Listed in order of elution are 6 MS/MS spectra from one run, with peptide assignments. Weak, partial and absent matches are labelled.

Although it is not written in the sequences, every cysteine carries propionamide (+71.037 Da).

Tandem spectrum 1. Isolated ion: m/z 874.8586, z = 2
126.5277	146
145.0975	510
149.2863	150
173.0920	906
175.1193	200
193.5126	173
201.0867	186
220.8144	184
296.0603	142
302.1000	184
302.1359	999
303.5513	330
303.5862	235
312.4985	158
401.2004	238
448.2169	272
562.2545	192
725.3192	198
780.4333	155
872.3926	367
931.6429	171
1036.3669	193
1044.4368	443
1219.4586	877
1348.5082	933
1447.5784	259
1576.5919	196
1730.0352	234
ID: no peptide assigned

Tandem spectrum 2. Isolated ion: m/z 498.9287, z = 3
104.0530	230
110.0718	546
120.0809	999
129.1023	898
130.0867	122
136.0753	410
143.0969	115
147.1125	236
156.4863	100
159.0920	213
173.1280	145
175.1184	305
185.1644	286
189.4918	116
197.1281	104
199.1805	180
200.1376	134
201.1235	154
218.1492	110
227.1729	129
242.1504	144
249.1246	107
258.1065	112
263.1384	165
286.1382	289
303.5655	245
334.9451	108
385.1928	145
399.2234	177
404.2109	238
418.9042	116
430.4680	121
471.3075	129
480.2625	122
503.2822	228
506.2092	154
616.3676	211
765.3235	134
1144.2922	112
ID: CM[+15.9949]ALSTAILVGEAK isolated at M+1
Conf.: 0.99
PTMs: oxidation on M2
Calculated mass: 1492.7629 Da
Intensity explained: 40%
Backbone bonds with an ion: 7 of 13
Taxon: Bos taurus
Peaks accounted for: M immonium at 104.0530, y1-H2O at 129.1023, y1-NH3 at 130.0867, y1 at 147.1125, y2-H2O at 200.1376, y2-NH3 at 201.1235, y2 at 218.1492, int(GEA) at 258.1065, int(VGE) at 286.1382, int(LVGE) at 399.2234, y4 at 404.2109, y5 at 503.2822, b4 at 506.2092, y6 at 616.3676, b7 at 765.3235

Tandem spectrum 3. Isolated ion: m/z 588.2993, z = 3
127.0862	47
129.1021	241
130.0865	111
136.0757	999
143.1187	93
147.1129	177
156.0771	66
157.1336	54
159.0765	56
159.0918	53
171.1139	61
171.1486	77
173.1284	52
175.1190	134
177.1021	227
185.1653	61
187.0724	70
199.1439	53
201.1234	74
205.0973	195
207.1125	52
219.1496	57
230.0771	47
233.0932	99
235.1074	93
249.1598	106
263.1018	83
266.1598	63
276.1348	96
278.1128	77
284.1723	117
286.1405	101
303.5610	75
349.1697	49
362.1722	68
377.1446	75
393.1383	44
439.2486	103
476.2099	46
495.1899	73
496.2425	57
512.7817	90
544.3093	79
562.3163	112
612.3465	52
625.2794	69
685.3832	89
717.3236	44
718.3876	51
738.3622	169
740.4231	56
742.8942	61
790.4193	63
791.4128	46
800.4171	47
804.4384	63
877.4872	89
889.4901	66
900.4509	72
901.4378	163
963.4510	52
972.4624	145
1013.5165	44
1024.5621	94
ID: YNDFVVFHETLLHK isolated at M+1
Conf.: 0.70
Lower-ranked matches: YN[+0.9840]DFVVFHETLLHK, 0.20
Deamidation and a 13C precursor both add about 1 Da.
Taxon: Bos taurus
Peaks accounted for for the first candidate: y1-H2O at 129.1021, y1-NH3 at 130.0865, Y immonium at 136.0757, y1 at 147.1129, y2-H2O at 266.1598, b2 at 278.1128, y2 at 284.1723, int(DFV) at 362.1722, int(NDF) at 377.1446, b3 at 393.1383, y7^2 at 439.2486, int(NDFV) at 476.2099, y8^2 at 512.7817, y9^2 at 562.3163, y11^2 at 685.3832, y6 at 740.4231, y12^2 at 742.8942, y13-NH3^2 at 791.4128, y7 at 877.4872, y8 at 1024.5621

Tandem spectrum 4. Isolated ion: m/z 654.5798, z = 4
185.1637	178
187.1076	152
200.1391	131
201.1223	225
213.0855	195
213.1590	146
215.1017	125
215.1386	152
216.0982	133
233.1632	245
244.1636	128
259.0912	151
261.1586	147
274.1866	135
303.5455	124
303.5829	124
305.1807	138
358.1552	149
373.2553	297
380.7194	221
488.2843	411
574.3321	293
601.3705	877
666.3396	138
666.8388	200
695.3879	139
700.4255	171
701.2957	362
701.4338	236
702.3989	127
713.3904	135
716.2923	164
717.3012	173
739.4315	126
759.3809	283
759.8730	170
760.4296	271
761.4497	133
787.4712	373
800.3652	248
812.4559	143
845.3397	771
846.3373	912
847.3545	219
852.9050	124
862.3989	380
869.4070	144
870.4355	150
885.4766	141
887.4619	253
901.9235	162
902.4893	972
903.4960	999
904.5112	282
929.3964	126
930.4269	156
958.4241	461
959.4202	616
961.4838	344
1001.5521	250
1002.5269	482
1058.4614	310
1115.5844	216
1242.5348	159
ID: HSQSFNVEELTNILDGGAQNTALR isolated at M+1
Conf.: 0.85
PTMs: none
Calculated mass: 2613.2783 Da
Intensity explained: 12%
Backbone bonds with an ion: 8 of 23
Taxon: Bos taurus
Peaks accounted for: y5 at 574.3321, b6 at 701.2957, y6 at 702.3989, b7 at 800.3652, y9-NH3 at 870.4355, y9 at 887.4619, b8 at 929.3964, b9 at 1058.4614, y11 at 1115.5844

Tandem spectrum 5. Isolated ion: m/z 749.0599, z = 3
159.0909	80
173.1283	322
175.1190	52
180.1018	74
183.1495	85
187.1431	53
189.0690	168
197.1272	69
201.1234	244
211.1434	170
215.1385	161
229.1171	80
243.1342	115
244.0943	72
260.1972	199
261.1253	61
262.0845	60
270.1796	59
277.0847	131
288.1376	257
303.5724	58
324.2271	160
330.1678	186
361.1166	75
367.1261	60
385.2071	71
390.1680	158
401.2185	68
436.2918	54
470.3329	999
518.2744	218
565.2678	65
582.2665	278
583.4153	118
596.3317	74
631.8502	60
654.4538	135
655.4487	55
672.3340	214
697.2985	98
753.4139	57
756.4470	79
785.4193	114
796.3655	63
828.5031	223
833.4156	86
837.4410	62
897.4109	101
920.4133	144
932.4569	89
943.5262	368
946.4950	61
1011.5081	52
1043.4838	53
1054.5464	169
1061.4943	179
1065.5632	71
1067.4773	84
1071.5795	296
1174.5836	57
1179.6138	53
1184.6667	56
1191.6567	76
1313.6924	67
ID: MGVLDGVLM[+15.9949]ELQDCALPLLK
Conf.: 0.99
PTMs: oxidation on M9
Calculated mass: 2244.1568 Da
Intensity explained: 66%
Backbone bonds with an ion: 15 of 19
Taxon: Bos taurus
Peaks accounted for: int(LP-CO) at 183.1495, y3^2 at 187.1431, b2 at 189.0690, int(LD-CO) at 201.1234, int(LP) at 211.1434, int(EL-CO) at 215.1385, int(LD) at 229.1171, int(EL) at 243.1342, int(QD) at 244.0943, y2 at 260.1972, int(LM[+15.9949]) at 261.1253, int(GVL) at 270.1796, int(M[+15.9949]E) at 277.0847, b3 at 288.1376, int(LPL) at 324.2271, int(DCA) at 361.1166, int(GVLD) at 385.2071, int(LM[+15.9949]E) at 390.1680, b4 at 401.2185, y4 at 470.3329, y5 at 583.4153, y6 at 654.4538, b7 at 672.3340, b8 at 785.4193, y7 at 828.5031, b9 at 932.4569, y8 at 943.5262, b10-H2O at 1043.4838, y9-NH3 at 1054.5464, b10 at 1061.4943, y9 at 1071.5795, b11 at 1174.5836, y10 at 1184.6667, y11 at 1313.6924

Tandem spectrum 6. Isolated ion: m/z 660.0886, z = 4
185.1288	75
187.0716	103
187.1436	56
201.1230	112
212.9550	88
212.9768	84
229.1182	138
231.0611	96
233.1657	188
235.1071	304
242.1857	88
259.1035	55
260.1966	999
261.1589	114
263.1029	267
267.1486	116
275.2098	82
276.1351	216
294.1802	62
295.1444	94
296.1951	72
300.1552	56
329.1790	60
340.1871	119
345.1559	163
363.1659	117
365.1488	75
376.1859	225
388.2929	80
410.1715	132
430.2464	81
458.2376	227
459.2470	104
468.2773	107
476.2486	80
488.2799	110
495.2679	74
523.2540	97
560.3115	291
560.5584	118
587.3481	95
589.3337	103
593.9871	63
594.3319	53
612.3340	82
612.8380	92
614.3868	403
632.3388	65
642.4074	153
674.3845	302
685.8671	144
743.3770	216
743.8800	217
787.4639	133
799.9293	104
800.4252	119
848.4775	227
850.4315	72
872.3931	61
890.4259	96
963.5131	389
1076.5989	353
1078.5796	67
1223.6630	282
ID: FQSILADDFLDFFLDSFPELKK isolated at M+2
Conf.: 0.99
PTMs: none
Calculated mass: 2634.3258 Da
Intensity explained: 48%
Backbone bonds with an ion: 15 of 21
Peaks accounted for: b2-NH3 at 259.1035, y2 at 275.2098, b2 at 276.1351, int(LAD) at 300.1552, int(QSI) at 329.1790, int(PEL) at 340.1871, b3-H2O at 345.1559, b3 at 363.1659, int(DFL) at 376.1859, y3 at 388.2929, int(DFF) at 410.1715, b4-H2O at 458.2376, int(PELK) at 468.2773, b4 at 476.2486, int(FLDF) at 523.2540, b5 at 589.3337, y10^2 at 612.3340, y10^2 isotope at 612.8380, y5 at 614.3868, y11^2 at 685.8671, y12^2 at 743.3770, y12^2 isotope at 743.8800, y13^2 at 799.9293, y13^2 isotope at 800.4252, y7 at 848.4775, b8 at 890.4259, y8 at 963.5131, y9 at 1076.5989, y10 at 1223.6630

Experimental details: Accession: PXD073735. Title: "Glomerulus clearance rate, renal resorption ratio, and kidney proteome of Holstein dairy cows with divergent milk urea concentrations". This one is from Bos taurus. Conditions of this sample: strain: German Holstein; material: kidney cortex and medulla; medium: total mixed ration, 15% crude protein. Protease: trypsin. MS/MS acquired on Q Exactive HF.